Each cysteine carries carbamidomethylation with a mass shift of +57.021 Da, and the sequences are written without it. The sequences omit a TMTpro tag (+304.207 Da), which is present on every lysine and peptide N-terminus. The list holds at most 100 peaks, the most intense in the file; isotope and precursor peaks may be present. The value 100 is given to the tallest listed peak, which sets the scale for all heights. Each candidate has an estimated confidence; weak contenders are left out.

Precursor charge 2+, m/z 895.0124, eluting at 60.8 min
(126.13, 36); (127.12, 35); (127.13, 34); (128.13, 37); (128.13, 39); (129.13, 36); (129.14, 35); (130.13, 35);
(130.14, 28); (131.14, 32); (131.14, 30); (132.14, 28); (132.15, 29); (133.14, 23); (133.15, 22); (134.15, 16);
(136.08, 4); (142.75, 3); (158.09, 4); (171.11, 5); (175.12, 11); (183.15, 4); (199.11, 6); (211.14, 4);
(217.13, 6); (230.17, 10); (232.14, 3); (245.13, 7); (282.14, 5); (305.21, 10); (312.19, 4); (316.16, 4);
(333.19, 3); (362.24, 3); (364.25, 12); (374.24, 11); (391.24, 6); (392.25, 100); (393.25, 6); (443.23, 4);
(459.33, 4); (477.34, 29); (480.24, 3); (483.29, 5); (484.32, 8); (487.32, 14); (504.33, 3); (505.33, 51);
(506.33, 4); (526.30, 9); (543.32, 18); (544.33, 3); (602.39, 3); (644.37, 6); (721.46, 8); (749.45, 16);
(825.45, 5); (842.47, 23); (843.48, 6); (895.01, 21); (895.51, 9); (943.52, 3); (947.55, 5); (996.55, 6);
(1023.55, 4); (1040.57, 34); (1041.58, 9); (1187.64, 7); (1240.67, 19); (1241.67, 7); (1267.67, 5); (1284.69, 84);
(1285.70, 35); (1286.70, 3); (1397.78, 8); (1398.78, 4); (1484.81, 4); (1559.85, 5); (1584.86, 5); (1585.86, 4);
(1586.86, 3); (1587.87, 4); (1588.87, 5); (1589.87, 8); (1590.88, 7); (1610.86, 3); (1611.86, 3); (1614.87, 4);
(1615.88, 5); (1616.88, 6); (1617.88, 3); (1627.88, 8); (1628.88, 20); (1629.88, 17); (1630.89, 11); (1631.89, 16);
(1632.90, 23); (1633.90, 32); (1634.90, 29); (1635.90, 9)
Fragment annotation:
y1+: 175.12
y2+: 232.14
y3+: 333.19
y5+: 543.32
y6+: 644.37
y8+: 842.47
y9+: 943.52
y10+: 1040.57
y11+: 1187.64
y12+: 1284.69
y13+: 1397.78
b1+: 392.25
b2+: 505.33
b3+: 602.39
b4+: 749.45
b6+: 947.55
y1-NH3+: 158.09
y3-NH3+: 316.16
y5-NH3+: 526.30
y8-NH3+: 825.45
y10-NH3+: 1023.55
y12-NH3+: 1267.67
b2-H2O+: 487.32
a1+: 364.25
a2+: 477.34
a4+: 721.46
p++: 895.01
int PT-CO: 171.11
int IP-CO: 183.15
int PT: 199.11
int IP: 211.14
int PF-CO: 217.13
int PF: 245.13
int TPL: 312.19
int PFPT: 443.23
tag ion: 305.21
reporter: 126.13
reporter: 127.12
reporter: 127.13
reporter: 128.13
reporter: 128.13
reporter: 129.13
reporter: 129.14
reporter: 130.13
reporter: 130.14
reporter: 131.14
reporter: 131.14
reporter: 132.14
reporter: 132.15
reporter: 133.14
reporter: 133.15
reporter: 134.15
b1+ 13C: 393.25
b2+ 13C: 506.33
y5+ 13C: 544.33
y8+ 13C: 843.48
p++ 13C: 895.51
y10+ 13C: 1041.58
y12+ 13C: 1285.70
y12+ 13C2: 1286.70
y13+ 13C: 1398.78
Candidate: SIPFPTPTTPLTGR (confidence 99%)
Mods: only the fixed ones | Theoretical neutral mass: 1788.0106 Da | Mass error: -0.2 ppm | Cleavages seen: 11 of 13 | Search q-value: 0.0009 | From protein: Ubiquitin-associated protein 2-like (UBAP2L, Q14157) | Position in protein: 836-849 | Measured neutral mass: 1788.010 Da | Order not shown by the fragments: P7-T8, P10-L11

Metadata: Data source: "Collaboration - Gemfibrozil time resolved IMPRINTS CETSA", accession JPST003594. Origin (species): Homo sapiens. Conditions of this sample: strain: PC3; fraction: 17. Peptides were generated by digestion with trypsin. Recorded with HCD fragmentation (instrument: Q Exactive).